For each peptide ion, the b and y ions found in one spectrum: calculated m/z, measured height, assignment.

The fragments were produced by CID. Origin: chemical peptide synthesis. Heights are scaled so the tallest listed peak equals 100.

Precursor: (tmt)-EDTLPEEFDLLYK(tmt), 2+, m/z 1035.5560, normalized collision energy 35
359.21	6	b1
376.28	11	y1
474.24	40	b2
539.34	20	y2
575.29	30	b3
652.42	11	y3
688.37	46	b4
765.51	50	y4
785.42	2	b5
880.53	9	y5
914.47	9	b6
1027.60	3	y6
1043.51	6	b7
1156.65	10	y7
1190.58	5	b8
1285.69	3	y8
1305.60	36	b9
1382.74	100	y9
1418.69	9	b10
1495.82	9	y10
1531.77	12	b11
1596.87	22	y11
1694.84	8	b12
1711.90	7	y12

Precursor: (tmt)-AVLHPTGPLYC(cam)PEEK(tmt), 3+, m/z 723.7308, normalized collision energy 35
301.21	3	b1
325.71	6	b4²⁺
366.21	6	y4²⁺
374.24	2	b5²⁺
376.28	12	y1
400.28	9	b2
424.76	8	b6²⁺
446.23	8	y5²⁺
453.27	12	b7²⁺
501.80	5	b8²⁺
505.32	13	y2
513.36	28	b3
527.76	2	y6²⁺
558.34	35	b9²⁺
584.30	1	y7²⁺
632.83	16	y8²⁺
634.36	9	y3
639.87	39	b10²⁺
650.42	82	b4
661.34	9	y9²⁺
711.86	5	y10²⁺
731.41	100	y4
747.47	8	b5
760.39	81	y11²⁺
828.92	1	y12²⁺
832.94	5	b13²⁺
848.52	6	b6
891.44	60	y5
897.46	8	b14²⁺
905.54	10	b7
1054.51	29	y6
1115.68	2	b9
1167.59	2	y7
1264.64	7	y8
1278.74	4	b10
1321.67	7	y9
1422.71	1	y10
1438.77	1	b11

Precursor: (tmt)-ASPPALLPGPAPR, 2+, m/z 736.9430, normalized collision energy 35
272.17	2	y2
301.21	30	b1
343.21	1	y3
388.24	52	b2
440.26	2	y4
485.29	2	b3
494.80	2	y10²⁺
497.28	3	y5
543.33	27	y11²⁺
594.34	44	y6
653.38	8	b5
707.42	12	y7
766.47	17	b6
820.50	6	y8
879.55	49	b7
891.54	4	y9
988.59	18	y10
1033.62	5	b9
1085.65	100	y11
1172.68	47	y12
1201.71	5	b11
1298.77	2	b12

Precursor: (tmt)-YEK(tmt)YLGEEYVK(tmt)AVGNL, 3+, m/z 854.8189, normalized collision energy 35
393.23	6	b1
440.27	9	b3²⁺
522.28	37	b2
578.34	23	b5²⁺
606.86	14	b6²⁺
671.38	54	b7²⁺
735.90	43	b8²⁺
817.43	100	b9²⁺
830.53	26	y6
866.96	23	b10²⁺
879.53	3	b3
929.60	14	y7
1021.09	6	y14²⁺
1042.60	3	b4
1045.59	37	b11²⁺
1081.11	9	b12²⁺
1085.61	9	y15²⁺
1092.66	17	y8
1130.65	11	b13²⁺
1155.68	6	b5
1159.16	6	b14²⁺
1221.70	9	y9
1407.77	9	y11

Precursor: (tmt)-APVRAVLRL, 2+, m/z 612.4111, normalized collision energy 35
288.20	11	y2
301.21	100	b1
327.22	11	b4²⁺
362.74	6	b5²⁺
398.26	17	b2
412.27	17	b6²⁺
462.31	17	y8²⁺
468.81	28	b7²⁺
497.33	22	b3
500.36	11	y4
571.39	44	y5
653.43	22	b4
724.47	6	b5
823.54	17	b6
923.61	39	y8
936.62	78	b7

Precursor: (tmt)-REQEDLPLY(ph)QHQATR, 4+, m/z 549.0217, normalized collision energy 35
175.12	9	y1
193.64	2	b1²⁺
238.13	1	y4²⁺
247.46	2	y6³⁺
258.16	5	b2²⁺
276.17	6	y2
306.66	13	y5²⁺
322.19	3	b3²⁺
328.47	2	y7³⁺
347.20	34	y3
366.17	2	y8³⁺
370.69	2	y6²⁺
386.27	10	b1
398.52	6	y9³⁺
436.21	6	y10³⁺
444.22	100	b5²⁺
474.56	5	y11³⁺
475.26	53	y4
492.21	15	y7²⁺
500.77	45	b6²⁺
515.31	8	b2
517.57	23	y12³⁺
560.26	4	y13³⁺
573.61	18	b11³⁺
597.28	37	y9²⁺
603.27	7	y14³⁺
605.84	49	b8²⁺
612.32	32	y5
616.29	27	b12³⁺
639.97	10	b13³⁺
643.37	4	b3
653.82	27	y10²⁺
673.66	5	b14³⁺
711.33	3	y11²⁺
727.35	26	b9²⁺
740.38	6	y6
772.42	2	b4
775.85	2	y12²⁺
791.38	24	b10²⁺
859.91	3	b11²⁺
887.44	7	b5
904.40	1	y14²⁺
923.94	2	b12²⁺
983.41	7	y7
1000.53	8	b6

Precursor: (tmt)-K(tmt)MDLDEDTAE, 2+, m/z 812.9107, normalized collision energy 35
531.31	41	b5²⁺
587.43	3	b1
595.83	9	b6²⁺
653.34	100	b7²⁺
703.87	26	b8²⁺
718.47	2	b2
739.38	36	b9²⁺
792.33	2	y7
833.50	11	b3
907.35	1	y8
946.58	2	b4
1061.61	4	b5
1190.65	2	b6
1305.68	3	b7

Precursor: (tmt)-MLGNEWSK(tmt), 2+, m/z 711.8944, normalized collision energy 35
361.21	81	b1
376.28	41	y1
446.74	17	y5²⁺
463.31	59	y2
474.29	61	b2
475.25	16	y6²⁺
531.32	24	b3
531.79	7	y7²⁺
645.36	35	b4
649.39	100	y3
774.40	82	b5
778.43	23	y4
892.47	21	y5
949.49	95	y6
960.48	35	b6
1047.51	24	b7
1062.58	73	y7

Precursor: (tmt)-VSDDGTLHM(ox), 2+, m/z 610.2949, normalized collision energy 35
303.11	20	y2
329.24	2	b1
416.20	4	y3
517.24	1	y4
527.77	100	b8²⁺
531.30	21	b3
574.27	18	y5
646.32	29	b4
689.29	13	y6
703.35	2	b5
804.32	15	y7
891.35	2	y8
917.48	85	b7
1054.54	7	b8

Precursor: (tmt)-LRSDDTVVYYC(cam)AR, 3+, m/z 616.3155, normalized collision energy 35
175.12	4	y1
246.16	2	y2
250.18	4	b2²⁺
293.70	4	b3²⁺
343.25	5	b1
351.21	58	b4²⁺
366.66	2	y5²⁺
406.19	5	y3
408.72	100	b5²⁺
416.19	1	y6²⁺
459.25	19	b6²⁺
465.73	1	y7²⁺
499.36	6	b2
508.78	24	b7²⁺
516.25	2	y8²⁺
558.32	29	b8²⁺
569.25	20	y4
573.77	5	y9²⁺
586.39	14	b3
631.28	1	y10²⁺
639.85	24	b9²⁺
674.80	2	y11²⁺
701.41	1	b4
721.38	8	b10²⁺
732.31	32	y5
752.85	1	y12²⁺
801.40	10	b11²⁺
816.44	2	b5
831.38	21	y6
836.91	8	b12²⁺
917.49	2	b6
930.45	7	y7
1016.56	6	b7
1031.50	32	y8
1115.63	4	b8
1146.52	11	y9

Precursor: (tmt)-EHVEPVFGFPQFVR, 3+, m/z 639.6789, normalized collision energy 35
248.64	1	b2²⁺
274.19	1	y2
298.17	4	b3²⁺
323.69	7	y5²⁺
359.21	2	b1
362.70	24	b4²⁺
397.22	3	y6²⁺
411.22	27	b5²⁺
421.26	3	y3
460.76	54	b6²⁺
496.27	14	b2
499.27	10	y8²⁺
534.29	28	b7²⁺
548.80	6	y9²⁺
549.31	5	y4
562.80	50	b8²⁺
595.34	12	b3
597.33	88	y10²⁺
646.37	53	y5
661.85	5	y11²⁺
684.86	1	b10²⁺
711.38	2	y12²⁺
724.38	100	b4
748.89	2	b11²⁺
793.44	14	y6
822.42	3	b12²⁺
850.46	44	y7
871.96	6	b13²⁺
920.50	8	b6
997.53	40	y8
1096.59	3	y9
1124.59	2	b8
1193.65	9	y10
1271.66	3	b9

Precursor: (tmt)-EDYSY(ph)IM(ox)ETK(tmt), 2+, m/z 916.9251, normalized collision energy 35
359.21	16	b1
376.28	50	y1
433.75	2	y5²⁺
474.24	100	b2
477.32	32	y2
555.26	1	y6²⁺
598.78	2	y7²⁺
606.37	12	y3
637.30	22	b3
680.31	3	y8²⁺
724.34	11	b4
753.40	9	y4
866.49	22	y5
967.36	9	b5
1080.45	14	b6
1109.52	6	y6
1196.55	14	y7
1227.48	5	b7
1356.53	11	b8
1359.61	55	y8
1457.57	11	b9
1474.64	9	y9